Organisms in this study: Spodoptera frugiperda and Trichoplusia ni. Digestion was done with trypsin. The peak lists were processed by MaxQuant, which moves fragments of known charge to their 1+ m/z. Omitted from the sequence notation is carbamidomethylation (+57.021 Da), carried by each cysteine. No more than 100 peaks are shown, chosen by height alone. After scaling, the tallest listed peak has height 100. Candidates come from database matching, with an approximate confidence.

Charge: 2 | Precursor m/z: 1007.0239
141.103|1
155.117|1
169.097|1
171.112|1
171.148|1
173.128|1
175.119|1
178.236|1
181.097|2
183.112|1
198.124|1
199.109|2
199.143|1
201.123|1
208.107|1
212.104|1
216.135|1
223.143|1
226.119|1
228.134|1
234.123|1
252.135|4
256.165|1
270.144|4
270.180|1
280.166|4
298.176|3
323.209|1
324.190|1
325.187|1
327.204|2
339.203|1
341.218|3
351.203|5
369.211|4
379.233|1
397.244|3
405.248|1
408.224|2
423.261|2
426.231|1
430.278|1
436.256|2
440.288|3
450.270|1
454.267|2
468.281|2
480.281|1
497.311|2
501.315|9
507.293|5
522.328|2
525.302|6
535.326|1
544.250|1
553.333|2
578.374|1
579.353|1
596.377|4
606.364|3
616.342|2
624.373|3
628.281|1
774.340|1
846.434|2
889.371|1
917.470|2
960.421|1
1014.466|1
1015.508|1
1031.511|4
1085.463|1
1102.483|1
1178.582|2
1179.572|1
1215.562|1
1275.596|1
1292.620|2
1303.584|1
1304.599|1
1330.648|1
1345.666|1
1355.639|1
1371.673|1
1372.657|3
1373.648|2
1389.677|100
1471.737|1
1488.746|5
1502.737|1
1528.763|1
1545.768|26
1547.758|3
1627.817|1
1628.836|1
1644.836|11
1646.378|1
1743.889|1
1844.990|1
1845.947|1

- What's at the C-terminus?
  The residue is arginine (R).

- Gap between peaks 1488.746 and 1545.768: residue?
  Subtraction gives 57.022, which matches the residue mass of glycine (G) (57.021).

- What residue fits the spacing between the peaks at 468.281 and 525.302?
  Gap: 57.021 | Match: glycine (G) | Residue mass: 57.021

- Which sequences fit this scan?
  {"APTVVGVPNFNATEDAAALR": "very strong"}

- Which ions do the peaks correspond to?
    175.119 y1
  430.278 y4
  501.315 y5
  616.342 y6
  846.434 y8
  917.470 y9
  1031.511 y10
  1178.582 y11
  1292.620 y12
  1389.677 y13
  1488.746 y14
  1545.768 y15
  1644.836 y16
  1743.889 y17
  169.097 b2
  270.144 b3
  369.211 b4
  468.281 b5
  525.302 b6
  624.373 b7
  1275.596 y12-NH3
  1371.673 y13-H2O
  1372.657 y13-NH3
  1627.817 y16-NH3
  252.135 b3-H2O
  351.203 b4-H2O
  450.270 b5-H2O
  507.293 b6-H2O
  606.364 b7-H2O
  141.103 a2
  341.218 a4
  440.288 a5
  497.311 a6
  596.377 a7
  171.112 int PT-CO
  171.148 int VV-CO
  173.128 int TV-CO
  181.097 int PT-H2O
  183.112 int TV-H2O
  199.109 int PT
  199.143 int VV
  201.123 int TV
  212.104 int PN
  256.165 int VVG
  280.166 int PTV-H2O
  298.176 int PTV
  327.204 int AAAL
  397.244 int PTVV
  454.267 int PTVVG
  544.250 int PNFNA
  553.333 int PTVVGV

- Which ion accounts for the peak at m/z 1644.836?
  That peak, m/z 1644.836, is y16: the last 16 residues (VGVPNFNATEDAAALR), charge 1+.

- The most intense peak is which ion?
  m/z 1389.677 is labelled y13, which refers to the last 13 residues (PNFNATEDAAALR), charge 1+.